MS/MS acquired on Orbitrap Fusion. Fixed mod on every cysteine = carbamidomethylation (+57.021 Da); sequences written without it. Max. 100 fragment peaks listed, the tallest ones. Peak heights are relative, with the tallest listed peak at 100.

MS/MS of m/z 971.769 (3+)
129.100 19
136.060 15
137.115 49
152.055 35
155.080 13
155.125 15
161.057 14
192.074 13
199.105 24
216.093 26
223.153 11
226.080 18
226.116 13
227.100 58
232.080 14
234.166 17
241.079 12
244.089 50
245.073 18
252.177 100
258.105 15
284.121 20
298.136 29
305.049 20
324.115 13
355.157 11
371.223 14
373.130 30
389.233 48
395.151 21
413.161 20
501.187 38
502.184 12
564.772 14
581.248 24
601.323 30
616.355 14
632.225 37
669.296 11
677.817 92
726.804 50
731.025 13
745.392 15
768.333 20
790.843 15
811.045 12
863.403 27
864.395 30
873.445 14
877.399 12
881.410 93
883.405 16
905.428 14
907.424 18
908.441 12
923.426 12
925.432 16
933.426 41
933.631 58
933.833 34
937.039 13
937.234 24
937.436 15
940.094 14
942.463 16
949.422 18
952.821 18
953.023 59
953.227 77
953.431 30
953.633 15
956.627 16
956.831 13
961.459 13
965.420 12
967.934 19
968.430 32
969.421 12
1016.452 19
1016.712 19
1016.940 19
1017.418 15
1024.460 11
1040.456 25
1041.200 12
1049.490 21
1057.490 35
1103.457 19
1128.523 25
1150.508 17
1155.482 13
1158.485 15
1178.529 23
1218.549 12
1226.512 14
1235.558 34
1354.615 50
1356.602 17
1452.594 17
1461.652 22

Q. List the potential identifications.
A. NEEQMK[Label:13C(6)15N(2)]LPAEGPEPEADS[Phospho]QEQVHPK[Label:13C(6)15N(2)]
Conf.: 0.99

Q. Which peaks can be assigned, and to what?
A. 252.177: y2, 881.410: b7, 677.817: y12-H3PO4^2, 227.100: int PE, 726.804: y12^2, 244.089: b2, 1354.615: y12-H3PO4, 137.115: y1-H2O, 389.233: y3, 501.187: b4, 632.225: b5, 1057.490: y9-H3PO4, 1235.558: b11, 968.430: y18-H3PO4^2 M+1, 373.130: b3, 864.395: b7-NH3, 298.136: int PAE, 863.403: b7-H2O, 216.093: a2, 1128.523: y10-H3PO4, 1040.456: y8, 199.105: int PE-CO, 581.248: b10-NH3^2, 1178.529: b10, 1461.652: b13, 1049.490: b9, 768.333: b6, 284.121: int EGP, 413.161: int EGPE, 967.934: y18-H3PO4^2, 1016.940: y18^2, 226.080: b2-H2O, 1452.594: y12, 234.166: y2-H2O, 942.463: y8-H3PO4, 155.125: y1, 745.392: y6, 258.105: int EQ, 616.355: y5, 1226.512: y10, 873.445: y7, 564.772: y10-H3PO4^2, 371.223: y3-H2O, 155.080: int GP, 1155.482: y9, 961.459: b8-NH3, 1218.549: b11-NH3, 502.184: b4 M+1, 355.157: int PAEG, 1024.460: y19-H3PO4^2

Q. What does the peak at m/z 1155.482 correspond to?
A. You are looking at y9 at m/z 1155.482, which corresponds to the last 9 residues (DSQEQVHPK), charge 1+.

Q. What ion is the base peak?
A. Ion y2 is the peak at m/z 252.177: the last 2 residues (PK), charge 1+.